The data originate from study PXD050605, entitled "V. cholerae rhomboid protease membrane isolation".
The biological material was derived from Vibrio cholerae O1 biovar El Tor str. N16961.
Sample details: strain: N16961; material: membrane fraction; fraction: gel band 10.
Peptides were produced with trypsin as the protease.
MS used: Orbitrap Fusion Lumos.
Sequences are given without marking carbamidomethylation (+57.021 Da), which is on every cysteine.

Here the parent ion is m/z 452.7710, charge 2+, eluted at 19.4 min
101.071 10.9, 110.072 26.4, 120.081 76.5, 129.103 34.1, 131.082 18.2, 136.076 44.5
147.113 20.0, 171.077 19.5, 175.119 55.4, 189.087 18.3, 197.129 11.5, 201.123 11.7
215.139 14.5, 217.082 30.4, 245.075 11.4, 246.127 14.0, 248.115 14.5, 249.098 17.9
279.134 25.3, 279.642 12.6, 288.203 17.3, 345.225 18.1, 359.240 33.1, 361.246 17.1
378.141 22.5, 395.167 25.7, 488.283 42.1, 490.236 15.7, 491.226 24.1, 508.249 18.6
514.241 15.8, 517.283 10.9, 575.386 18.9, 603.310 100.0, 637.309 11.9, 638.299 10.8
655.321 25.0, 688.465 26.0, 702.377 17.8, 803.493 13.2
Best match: TDLTITLK
Estimated confidence: good, 90%
Precursor error: -0.3 ppm; Explained intensity: 18%; Bond coverage: 5 of 7; From protein: Flagellin C (flaC, P0C6C5); Protein positions: 193-200; Order not shown by the fragments: T4-I5, T6-L7
Explained peaks: 129.10: y_1-H2O; 147.11: y_1; 189.09: a_2; 217.08: b_2; 361.25: y_3; 575.39: y_5; 688.47: y_6; 803.49: y_7
Another precursor seems to contribute: QHEIFVDEALR (3+), giving 175.12: y_1; 288.20: y_2; 359.24: y_3; 395.17: b_3; 488.28: y_4; 603.31: y_5; 655.32: b_5